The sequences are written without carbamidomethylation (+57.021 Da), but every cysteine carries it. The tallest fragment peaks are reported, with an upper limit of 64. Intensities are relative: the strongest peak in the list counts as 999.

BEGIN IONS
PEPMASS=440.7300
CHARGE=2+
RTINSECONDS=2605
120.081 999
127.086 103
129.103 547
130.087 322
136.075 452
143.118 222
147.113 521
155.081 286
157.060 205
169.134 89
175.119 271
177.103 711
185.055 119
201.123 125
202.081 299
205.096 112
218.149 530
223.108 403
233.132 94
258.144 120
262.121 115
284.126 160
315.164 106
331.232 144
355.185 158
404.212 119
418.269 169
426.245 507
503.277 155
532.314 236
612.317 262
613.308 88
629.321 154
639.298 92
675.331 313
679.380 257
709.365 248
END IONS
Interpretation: SNFNSLAK (99%)
Elemental formula: C38H61N11O13; Error: +0.5 ppm; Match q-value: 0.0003; Precursor neutral mass: 879.445 Da
Matched peaks:
F immonium 120.081
y1-18 129.103
y2 218.149
y1 147.113
y1-17 130.087
b2 202.081
y6 679.380
y5 532.314
y4 418.269
y3 331.232
y2-17 201.123
y5-17^2+ 258.144
b2-17 185.055

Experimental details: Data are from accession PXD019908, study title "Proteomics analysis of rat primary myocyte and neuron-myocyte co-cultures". Source organism: Rattus norvegicus. Experimental condition: material: neonatal cardiomyocyte and sympathetic neuron co-culture cells; treatment: co-culture with sympathetic stellate neurons. The peptides result from digestion with trypsin. For these measurements the instrument was Q Exactive.